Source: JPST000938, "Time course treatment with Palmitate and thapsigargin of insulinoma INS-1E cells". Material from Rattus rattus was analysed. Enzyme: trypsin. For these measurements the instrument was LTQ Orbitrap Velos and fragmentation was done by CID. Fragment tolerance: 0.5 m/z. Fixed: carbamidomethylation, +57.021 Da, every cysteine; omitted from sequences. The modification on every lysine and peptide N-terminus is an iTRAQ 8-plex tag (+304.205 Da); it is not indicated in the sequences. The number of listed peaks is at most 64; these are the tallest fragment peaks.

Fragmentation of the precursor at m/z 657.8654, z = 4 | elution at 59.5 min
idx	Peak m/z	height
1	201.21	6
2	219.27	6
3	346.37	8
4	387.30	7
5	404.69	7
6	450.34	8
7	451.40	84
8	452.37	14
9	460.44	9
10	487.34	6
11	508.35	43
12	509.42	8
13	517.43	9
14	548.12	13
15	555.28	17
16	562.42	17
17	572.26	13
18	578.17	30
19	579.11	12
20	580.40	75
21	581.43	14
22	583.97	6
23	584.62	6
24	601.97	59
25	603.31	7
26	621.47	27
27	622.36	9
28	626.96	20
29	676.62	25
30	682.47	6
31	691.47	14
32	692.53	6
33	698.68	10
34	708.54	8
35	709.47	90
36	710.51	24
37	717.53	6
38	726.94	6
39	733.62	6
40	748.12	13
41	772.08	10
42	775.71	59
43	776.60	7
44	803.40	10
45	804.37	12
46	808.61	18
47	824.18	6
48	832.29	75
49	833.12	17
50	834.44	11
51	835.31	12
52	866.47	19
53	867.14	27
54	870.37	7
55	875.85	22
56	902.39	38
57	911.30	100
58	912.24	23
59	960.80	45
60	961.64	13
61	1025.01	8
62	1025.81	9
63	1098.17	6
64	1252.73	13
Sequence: AVQFGTGELRDAISAVEEK
P(correct): 0.99
Precursor error: -2.1 ppm | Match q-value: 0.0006 | Residues whose order the peaks leave open: A1-Q3, F4-R10, D11-A12
Assignments: y1 451.40; y1 13C 452.37; y2-H2O 562.42; y2 580.40; y2 13C 581.43; b3 603.31; b10++ 682.47; y3-H2O 691.47; y3 709.47; y3 13C 710.51; b4-NH3 733.62; b12++ 775.71; y4 808.61; b13++ 832.29; b14++ 875.85; b15++ 911.30; b16++ 960.80; b17++ 1025.01